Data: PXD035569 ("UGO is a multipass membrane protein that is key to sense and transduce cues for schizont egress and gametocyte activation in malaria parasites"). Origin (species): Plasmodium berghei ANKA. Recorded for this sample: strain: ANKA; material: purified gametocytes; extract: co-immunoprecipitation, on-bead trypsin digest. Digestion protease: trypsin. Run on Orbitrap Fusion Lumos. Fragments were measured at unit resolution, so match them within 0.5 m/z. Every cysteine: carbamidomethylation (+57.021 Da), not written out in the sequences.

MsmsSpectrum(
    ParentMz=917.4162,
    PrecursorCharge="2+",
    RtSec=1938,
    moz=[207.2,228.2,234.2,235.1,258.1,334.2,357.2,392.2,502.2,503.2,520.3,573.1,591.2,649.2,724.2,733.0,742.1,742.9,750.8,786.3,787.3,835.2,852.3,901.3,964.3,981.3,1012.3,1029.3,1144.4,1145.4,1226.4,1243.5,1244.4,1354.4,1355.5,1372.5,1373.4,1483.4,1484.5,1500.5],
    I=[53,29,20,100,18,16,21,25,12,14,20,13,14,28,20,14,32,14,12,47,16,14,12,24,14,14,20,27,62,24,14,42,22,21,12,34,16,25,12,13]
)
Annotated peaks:
ion	m/z
a(2)	207.2
y(2)	234.2
b(2)	235.1
b(3)	334.2
y(4)	392.2
y(5)-H2O	502.2
y(5)-NH3	503.2
y(5)	520.3
b(5)-H2O or y(10)++	573.1
b(5)	591.2
y(6)	649.2
y(7)	786.3
y(8)	901.3
y(9)-NH3	1012.3
y(9)	1029.3
y(10)	1144.4
y(10) iso1	1145.4
y(11)-NH3	1226.4
y(11)	1243.5
y(11) iso1	1244.4
y(12)	1372.5
y(12) iso1	1373.4
y(13)	1500.5
Best candidate: YAVQEVDQDHEQGTSK (99%)
PTMs: none
Chemical formula: C76H116N22O31
Calculated mass: 1832.8177 Da
Error: +0.1 ppm
Backbone bonds with an ion: 12 of 15
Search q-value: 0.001
From protein: Plasmodium RESA N-terminal domain-containing protein (PBANKA_1229000, A0A509AMG6)
Location: 276-291
Taxon: Plasmodium berghei